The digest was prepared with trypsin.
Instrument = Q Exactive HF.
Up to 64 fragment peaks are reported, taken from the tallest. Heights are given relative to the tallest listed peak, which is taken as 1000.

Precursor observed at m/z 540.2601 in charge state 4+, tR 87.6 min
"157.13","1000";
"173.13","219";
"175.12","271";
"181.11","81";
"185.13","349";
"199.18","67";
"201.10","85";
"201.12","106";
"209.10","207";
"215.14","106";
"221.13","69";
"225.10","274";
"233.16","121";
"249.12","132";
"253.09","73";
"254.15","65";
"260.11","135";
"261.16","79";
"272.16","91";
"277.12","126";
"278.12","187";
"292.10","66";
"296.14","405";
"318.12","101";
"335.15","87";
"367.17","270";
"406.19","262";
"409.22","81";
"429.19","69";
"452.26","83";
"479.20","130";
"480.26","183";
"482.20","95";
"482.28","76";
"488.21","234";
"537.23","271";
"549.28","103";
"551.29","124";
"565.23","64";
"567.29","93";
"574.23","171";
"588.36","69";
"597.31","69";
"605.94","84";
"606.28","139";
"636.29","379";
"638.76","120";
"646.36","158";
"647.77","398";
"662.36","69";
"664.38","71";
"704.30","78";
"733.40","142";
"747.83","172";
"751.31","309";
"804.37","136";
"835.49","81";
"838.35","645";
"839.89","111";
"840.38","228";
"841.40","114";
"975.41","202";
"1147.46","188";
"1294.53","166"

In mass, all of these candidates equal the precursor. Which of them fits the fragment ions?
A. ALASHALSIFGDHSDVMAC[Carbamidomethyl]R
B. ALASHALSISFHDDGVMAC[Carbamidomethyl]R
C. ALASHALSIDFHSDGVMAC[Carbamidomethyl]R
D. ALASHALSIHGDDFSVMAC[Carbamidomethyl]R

Choice A (ALASHALSIFGDHSDVMAC[Carbamidomethyl]R). Totals of matched b and y ions: 21 for A, 16 for B, 16 for C and 16 for D.

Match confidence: 0.99
What each peak is: 157.13 = a2, 173.13 = internal-LS-28, 175.12 = y1, 181.11 = internal-HA-28, 185.13 = b2, 201.12 = internal-LS, 209.10 = internal-HA, 225.10 = internal-SH, 233.16 = internal-IF-28, 253.09 = internal-DH, 254.15 = internal-LAS-18, 261.16 = internal-IF, 272.16 = internal-LAS, 278.12 = internal-ASH-18, 296.14 = internal-ASH, 318.12 = y2-17, 335.15 = y2, 367.17 = internal-ASHA, 406.19 = y3, 409.22 = internal-LASH, 452.26 = a5, 479.20 = y8-18^2+, 480.26 = b5, 488.21 = y8^2+, 537.23 = y4, 551.29 = b6, 565.23 = y10-18^2+, 574.23 = y10^2+, 605.94 = y16^3+, 606.28 = y16^3+ 13C, 636.29 = y5, 638.76 = y11-18^2+, 646.36 = b7-18, 647.77 = y11^2+, 664.38 = b7, 704.30 = y12^2+, 733.40 = b8-18, 747.83 = y13^2+, 804.37 = y14^2+, 838.35 = y7, 839.89 = y15^2+, 975.41 = y8, 1147.46 = y10, 1294.53 = y11